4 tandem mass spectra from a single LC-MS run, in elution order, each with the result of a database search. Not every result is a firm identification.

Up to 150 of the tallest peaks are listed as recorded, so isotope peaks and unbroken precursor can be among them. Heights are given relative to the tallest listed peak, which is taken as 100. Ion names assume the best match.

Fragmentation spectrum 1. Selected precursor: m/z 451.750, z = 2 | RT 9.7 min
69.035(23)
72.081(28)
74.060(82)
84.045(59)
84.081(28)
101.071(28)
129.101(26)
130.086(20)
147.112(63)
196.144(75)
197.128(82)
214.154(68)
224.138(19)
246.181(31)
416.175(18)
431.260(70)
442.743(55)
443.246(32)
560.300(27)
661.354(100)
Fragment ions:
ion	m/z
y1	147.112
y2	246.181
y4	431.260
y5	560.300
y6	661.354
y1-H2O	129.101
y1-NH3	130.086
b2-H2O	224.138
a1	101.071
a2	214.154
p-H2O++	442.743
internal TEGQ	416.175
imm V	72.081
imm T	74.060
imm E-H2O	84.045
imm K-NH3	84.081
p-H2O++ iso1	443.246
Peptide: QLTEGQVK
Chance of being right: 0.95
Other candidates: n/a

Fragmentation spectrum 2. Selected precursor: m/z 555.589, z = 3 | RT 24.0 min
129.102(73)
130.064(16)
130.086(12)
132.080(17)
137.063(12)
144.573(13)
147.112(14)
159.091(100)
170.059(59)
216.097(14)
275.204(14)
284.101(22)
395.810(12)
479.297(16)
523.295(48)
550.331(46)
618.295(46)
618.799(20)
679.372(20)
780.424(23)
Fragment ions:
ion	m/z
y1	147.112
y2	275.204
y4	479.297
y5	550.331
y6	679.372
y7	780.424
y11++	618.295
y1-H2O	129.102
y1-NH3	130.086
b2-NH3	284.101
imm W	159.091
y11++ iso1	618.799
Peptide: WNEPDQDTEAGFKK
Chance of being right: 0.99
Other candidates: n/a

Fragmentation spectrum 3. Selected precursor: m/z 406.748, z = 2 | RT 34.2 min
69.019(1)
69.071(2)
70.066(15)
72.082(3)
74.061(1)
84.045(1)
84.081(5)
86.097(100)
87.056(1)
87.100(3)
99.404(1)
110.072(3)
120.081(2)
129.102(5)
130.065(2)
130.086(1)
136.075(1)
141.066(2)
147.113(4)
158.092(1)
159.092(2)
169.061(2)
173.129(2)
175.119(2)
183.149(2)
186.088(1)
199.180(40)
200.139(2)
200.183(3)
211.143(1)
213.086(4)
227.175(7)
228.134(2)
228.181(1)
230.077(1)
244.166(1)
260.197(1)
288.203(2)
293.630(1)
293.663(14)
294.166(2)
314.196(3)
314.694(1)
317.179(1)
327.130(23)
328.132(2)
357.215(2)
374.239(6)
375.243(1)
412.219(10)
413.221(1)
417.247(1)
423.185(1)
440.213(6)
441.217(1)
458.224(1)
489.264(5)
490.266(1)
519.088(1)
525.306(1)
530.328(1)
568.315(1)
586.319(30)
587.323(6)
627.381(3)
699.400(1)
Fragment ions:
ion	m/z
y1	147.113
y2	260.197
y3	374.239
y4	489.264
y5	586.319
y5++	293.663
y6	699.400
b2	227.175
y1-H2O	129.102
y1-NH3	130.086
y3-NH3	357.215
a2	199.180
internal LP-CO	183.149
internal NI-CO	200.139
internal LP	211.143
internal PD	213.086
internal NI	228.134
internal DN	230.077
internal PDN	327.130
internal LPDN	440.213
imm P	70.066
imm K-NH3	84.081
imm L/I	86.097
imm N	87.056
imm L/I iso1	87.100
a2 iso1	200.183
b2 iso1	228.181
y5++ iso1	294.166
internal PDN iso1	328.132
y3 iso1	375.243
internal LPDN iso1	441.217
y4 iso1	490.266
y5 iso1	587.323
Peptide: ILPDNIK
Chance of being right: 0.85
Other candidates: n/a

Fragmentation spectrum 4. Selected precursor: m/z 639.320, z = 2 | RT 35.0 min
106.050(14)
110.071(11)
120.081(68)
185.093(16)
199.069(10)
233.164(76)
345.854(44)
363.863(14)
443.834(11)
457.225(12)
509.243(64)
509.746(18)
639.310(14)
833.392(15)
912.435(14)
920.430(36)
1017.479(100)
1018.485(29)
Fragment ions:
ion	m/z
y1	106.050
y7	833.392
y8	920.430
y9	1017.479
y9++	509.243
a2	233.164
internal PS	185.093
imm F	120.081
y9++ iso1	509.746
y9 iso1	1018.485
Peptide: FLPSALREEES
Chance of being right: 0.80
Other candidates: n/a

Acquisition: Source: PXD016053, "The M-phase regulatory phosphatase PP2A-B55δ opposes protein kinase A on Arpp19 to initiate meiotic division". The sample was taken from Xenopus laevis. Proteins trypsin-digested overnight, desalted on ZipTip C18; nanoLC (50 cm PepMap C18, 98 min gradient) on Q Exactive Plus, full scan 70,000 resolution, HCD Top20 data-dependent MS/MS. Digestion protease: trypsin. Source instrument: Q Exactive Plus.